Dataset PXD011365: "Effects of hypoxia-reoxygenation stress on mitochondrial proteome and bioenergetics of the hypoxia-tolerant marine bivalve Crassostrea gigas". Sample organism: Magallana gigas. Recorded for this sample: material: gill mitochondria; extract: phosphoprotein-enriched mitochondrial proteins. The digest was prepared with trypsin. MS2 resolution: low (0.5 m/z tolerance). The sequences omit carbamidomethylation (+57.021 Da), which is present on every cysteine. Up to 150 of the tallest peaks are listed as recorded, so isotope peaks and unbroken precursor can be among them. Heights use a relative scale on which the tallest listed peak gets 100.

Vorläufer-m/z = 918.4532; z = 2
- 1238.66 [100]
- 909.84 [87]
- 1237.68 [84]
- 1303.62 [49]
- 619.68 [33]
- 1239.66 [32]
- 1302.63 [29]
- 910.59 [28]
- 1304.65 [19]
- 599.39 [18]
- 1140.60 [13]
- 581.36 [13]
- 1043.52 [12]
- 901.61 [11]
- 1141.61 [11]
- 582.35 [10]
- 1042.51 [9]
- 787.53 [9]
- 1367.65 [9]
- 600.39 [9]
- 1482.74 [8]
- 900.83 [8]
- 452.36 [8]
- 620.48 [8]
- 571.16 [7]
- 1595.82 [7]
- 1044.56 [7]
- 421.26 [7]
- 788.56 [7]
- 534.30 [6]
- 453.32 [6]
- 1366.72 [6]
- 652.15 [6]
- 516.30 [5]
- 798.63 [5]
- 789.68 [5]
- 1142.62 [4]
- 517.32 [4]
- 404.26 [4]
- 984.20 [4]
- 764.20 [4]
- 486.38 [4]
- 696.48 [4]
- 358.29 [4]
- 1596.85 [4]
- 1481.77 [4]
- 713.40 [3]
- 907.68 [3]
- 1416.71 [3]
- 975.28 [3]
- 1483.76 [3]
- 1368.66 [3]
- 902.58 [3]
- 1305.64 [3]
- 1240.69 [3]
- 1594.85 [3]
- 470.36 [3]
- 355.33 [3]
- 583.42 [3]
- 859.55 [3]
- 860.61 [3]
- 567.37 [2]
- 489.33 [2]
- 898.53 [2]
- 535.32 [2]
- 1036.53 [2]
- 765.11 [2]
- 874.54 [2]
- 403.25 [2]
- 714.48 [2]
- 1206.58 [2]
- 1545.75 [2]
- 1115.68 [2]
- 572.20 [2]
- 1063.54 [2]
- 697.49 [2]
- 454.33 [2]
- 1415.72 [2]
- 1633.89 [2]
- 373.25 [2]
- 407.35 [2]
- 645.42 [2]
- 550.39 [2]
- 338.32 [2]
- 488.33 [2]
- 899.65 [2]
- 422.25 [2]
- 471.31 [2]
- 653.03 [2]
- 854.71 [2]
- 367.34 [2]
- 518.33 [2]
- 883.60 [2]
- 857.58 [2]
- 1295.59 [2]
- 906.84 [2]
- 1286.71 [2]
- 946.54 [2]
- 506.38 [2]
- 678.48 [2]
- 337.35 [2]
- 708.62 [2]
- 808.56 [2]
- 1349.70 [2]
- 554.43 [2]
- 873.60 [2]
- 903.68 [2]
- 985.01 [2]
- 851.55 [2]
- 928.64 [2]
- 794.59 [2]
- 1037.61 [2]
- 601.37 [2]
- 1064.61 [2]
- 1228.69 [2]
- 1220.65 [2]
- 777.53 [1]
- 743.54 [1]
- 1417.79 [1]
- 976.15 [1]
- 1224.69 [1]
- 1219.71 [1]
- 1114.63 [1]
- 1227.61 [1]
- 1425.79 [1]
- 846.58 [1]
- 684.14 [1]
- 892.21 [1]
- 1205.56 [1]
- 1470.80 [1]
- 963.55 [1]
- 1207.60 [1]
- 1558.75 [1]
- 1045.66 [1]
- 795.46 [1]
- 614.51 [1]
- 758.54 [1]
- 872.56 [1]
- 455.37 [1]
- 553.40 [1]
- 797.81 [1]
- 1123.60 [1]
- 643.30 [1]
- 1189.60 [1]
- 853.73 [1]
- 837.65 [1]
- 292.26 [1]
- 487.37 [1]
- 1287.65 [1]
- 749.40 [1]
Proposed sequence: QILDEPPPSYESLYGK
Match probability: 99%
Error: -3.8 ppm | Share of listed intensity explained: 33% | Backbone bonds with an ion: 7 of 15 | Measured neutral mass: 1834.892 Da | Order not shown by the fragments: Q1-I2, P8-S9, Y10-E11, S12-K16
Assigned peaks: 355.33: b3, 452.36: b4-H2O, 470.36: b4, 567.37: y5, 581.36: b5-H2O, 599.39: b5, 600.39: b5 iso1, 619.68: y11++, 859.55: y7, 909.84: prec-H2O++, 1043.52: y9, 1044.56: y9 iso1, 1140.60: y10 or b10, 1237.68: y11, 1366.72: y12, 1481.77: y13, 1594.85: y14